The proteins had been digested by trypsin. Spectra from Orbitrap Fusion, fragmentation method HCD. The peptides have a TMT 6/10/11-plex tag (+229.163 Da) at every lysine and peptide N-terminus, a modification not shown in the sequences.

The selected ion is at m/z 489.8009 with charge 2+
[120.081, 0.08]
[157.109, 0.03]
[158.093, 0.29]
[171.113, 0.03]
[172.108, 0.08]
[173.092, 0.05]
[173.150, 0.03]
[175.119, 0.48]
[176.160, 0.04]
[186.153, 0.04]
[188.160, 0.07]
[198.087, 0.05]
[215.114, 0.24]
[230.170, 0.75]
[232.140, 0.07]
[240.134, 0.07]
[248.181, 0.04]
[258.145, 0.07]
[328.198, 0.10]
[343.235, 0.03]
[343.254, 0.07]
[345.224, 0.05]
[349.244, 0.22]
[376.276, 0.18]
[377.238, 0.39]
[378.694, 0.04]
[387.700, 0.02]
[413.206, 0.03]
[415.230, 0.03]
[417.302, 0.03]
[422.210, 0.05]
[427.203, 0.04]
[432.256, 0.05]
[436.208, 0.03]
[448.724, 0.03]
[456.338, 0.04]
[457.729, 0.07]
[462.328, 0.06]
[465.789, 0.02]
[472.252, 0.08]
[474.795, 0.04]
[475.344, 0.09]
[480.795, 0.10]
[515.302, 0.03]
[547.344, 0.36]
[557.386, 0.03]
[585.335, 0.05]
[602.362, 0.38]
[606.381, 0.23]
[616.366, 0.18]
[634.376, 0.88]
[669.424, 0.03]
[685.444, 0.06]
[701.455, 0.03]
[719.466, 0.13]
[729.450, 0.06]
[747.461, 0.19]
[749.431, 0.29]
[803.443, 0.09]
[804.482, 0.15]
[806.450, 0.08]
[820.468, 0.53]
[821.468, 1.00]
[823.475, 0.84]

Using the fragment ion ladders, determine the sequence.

Precursor m/z 489.8009 at 2+ works out to 977.587 Da neutral mass.

y ladder, starting at 19.018 for water plus a proton, read from the C-terminus:
y1 175.119: +156.101 = R
y2 232.140: +57.021 = G
y3 345.224: +113.084 = L/I
y4 432.256: +87.032 = S
y6 602.362: +170.106 = possibly A + V, or G + L/I
Gap between the last y ion and the whole peptide (MH+): 376.23 = F with the terminal +229.16

The b series is read from the N-terminus and starts from a proton (1.007):
b1 377.238: +376.231 = F with the terminal +229.16
b3 547.344: +170.106 = possibly A + V, or G + L/I
b4 634.376: +87.032 = S
b5 747.461: +113.085 = L/I
b6 804.482: +57.021 = G
From the last b ion up to MH+ less water: 156.10 = R

Together the steps give F(170.106 Da)SLGR, with each open stretch written as its mass. L stands for leucine or isoleucine, which have the same mass.

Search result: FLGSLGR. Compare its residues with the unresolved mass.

LG accounts for the 170.106 gap (calc. 170.106).
Total: 977.586 Da calculated, 977.587 Da from the precursor.

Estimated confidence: 0.95
Peak identities:
120.081,imm. F
157.109,y_1-H2O
158.093,y_1-NH3
171.113,int LG
175.119,y_1
215.114,y_2-NH3
230.170,intact tag
232.140,y_2
240.134,int LGS-H2O
258.145,int LGS
328.198,y_3-NH3
345.224,y_3
349.244,a_1
377.238,b_1
415.230,y_4-NH3
432.256,y_4
462.328,a_2
472.252,y_5-NH3
480.795,precursor-H2O^2+
547.344,b_3
585.335,y_6-NH3
602.362,y_6
606.381,a_4
616.366,b_4-H2O
634.376,b_4
719.466,a_5
729.450,b_5-H2O
747.461,b_5
804.482,b_6